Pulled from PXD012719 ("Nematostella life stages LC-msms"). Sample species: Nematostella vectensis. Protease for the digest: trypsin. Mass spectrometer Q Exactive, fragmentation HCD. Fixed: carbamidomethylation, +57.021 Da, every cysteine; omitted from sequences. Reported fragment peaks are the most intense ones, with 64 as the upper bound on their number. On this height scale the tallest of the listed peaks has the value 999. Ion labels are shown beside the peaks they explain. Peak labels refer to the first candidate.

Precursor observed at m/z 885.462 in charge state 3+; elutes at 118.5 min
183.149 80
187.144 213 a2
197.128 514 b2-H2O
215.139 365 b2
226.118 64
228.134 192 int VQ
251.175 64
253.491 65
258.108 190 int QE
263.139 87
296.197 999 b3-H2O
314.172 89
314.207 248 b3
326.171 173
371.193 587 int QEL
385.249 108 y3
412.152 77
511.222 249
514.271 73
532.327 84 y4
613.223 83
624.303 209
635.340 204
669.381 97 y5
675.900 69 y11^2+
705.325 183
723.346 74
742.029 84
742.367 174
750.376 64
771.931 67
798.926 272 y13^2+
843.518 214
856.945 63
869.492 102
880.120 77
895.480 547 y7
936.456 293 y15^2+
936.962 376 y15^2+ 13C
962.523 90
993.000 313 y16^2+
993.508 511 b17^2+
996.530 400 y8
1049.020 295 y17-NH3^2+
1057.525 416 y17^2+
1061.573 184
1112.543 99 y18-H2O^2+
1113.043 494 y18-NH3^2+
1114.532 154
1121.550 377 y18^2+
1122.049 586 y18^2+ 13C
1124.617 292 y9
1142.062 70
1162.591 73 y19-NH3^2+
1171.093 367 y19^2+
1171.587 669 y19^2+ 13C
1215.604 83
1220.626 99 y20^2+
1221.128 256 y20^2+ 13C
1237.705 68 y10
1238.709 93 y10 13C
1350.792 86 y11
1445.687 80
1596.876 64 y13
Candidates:
1) LTVVQELCDMDLLKTPEHFPIR	confident, 99%
PTMs: only the fixed ones
Share of listed intensity explained: 77%
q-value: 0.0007
Measured neutral mass: 2653.364 Da
Order taken from the database: L1-T2, C8-D9, M10-D11, P16-E17, P20-R22